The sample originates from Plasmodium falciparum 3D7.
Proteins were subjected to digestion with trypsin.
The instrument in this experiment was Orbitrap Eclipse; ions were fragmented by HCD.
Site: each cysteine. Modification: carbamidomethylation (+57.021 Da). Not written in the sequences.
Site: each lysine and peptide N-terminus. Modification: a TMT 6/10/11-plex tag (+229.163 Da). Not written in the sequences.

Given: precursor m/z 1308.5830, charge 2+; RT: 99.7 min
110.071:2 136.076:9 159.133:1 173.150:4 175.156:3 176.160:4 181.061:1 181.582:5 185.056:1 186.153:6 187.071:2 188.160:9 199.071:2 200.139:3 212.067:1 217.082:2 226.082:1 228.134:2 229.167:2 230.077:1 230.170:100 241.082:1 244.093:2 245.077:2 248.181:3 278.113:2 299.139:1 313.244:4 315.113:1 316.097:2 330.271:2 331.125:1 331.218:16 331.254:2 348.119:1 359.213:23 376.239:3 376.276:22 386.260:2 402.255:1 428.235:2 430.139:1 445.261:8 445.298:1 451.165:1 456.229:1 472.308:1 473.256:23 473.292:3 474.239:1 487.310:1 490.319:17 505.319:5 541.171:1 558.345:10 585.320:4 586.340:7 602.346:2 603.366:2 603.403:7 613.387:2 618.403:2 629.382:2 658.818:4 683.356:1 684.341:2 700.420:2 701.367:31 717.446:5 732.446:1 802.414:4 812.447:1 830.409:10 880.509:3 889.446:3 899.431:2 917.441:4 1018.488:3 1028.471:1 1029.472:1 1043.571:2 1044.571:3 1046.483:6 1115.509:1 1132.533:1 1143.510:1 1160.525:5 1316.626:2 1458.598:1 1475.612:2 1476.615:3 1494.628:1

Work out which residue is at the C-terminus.
Lysine, symbol K.

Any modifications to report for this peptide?
Yes. Present: phosphorylation on S10.

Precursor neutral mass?
2615.151 Da, calculated as (m/z − 1.00728) × 2.

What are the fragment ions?
376.276 = y1 +K, 490.319 = y2 +N, 603.403 = y3 +I, 717.446 = y4 +N, 880.509 = y5 +Y, 1043.571 = y6 +Y, 359.213 = b1 +E, 473.256 = b2 +N, 586.340 = b3 +L, 701.367 = b4 +D, 830.409 = b5 +E, 917.441 = b6 +S, 1046.483 = b7 +E, 1160.525 = b8 +N, 472.308 = y2-H2O, 473.292 = y2-NH3, 700.420 = y4-NH3, 456.229 = b2-NH3, 683.356 = b4-H2O, 684.341 = b4-NH3, 899.431 = b6-H2O, 1028.471 = b7-H2O, 1143.510 = b8-NH3, 1475.612 = b11-H3PO4, 331.218 = a1, 445.261 = a2, 558.345 = a3, 802.414 = a5, 889.446 = a6, 1018.488 = a7, 1132.533 = a8, 199.071 = internal ES-H2O, 200.139 = internal NL-CO, 217.082 = internal ES, 226.082 = internal EN-H2O, 228.134 = internal NL, 244.093 = internal EN, 245.077 = internal DE, 278.113 = internal YN, 331.125 = internal SEN, 136.076 = imm(Y), 230.170 = intact tag, 1029.472 = b7-H2O isotope, 1476.615 = b11-H3PO4 isotope

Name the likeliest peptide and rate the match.
1. ENLDESENMS(ph)DYYNINK, good

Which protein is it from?
Cleavage and polyadenylation specificity factor subunit 2 (PF3D7_0819000, Q8IB25), residues 880 to 896.

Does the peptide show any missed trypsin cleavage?
None.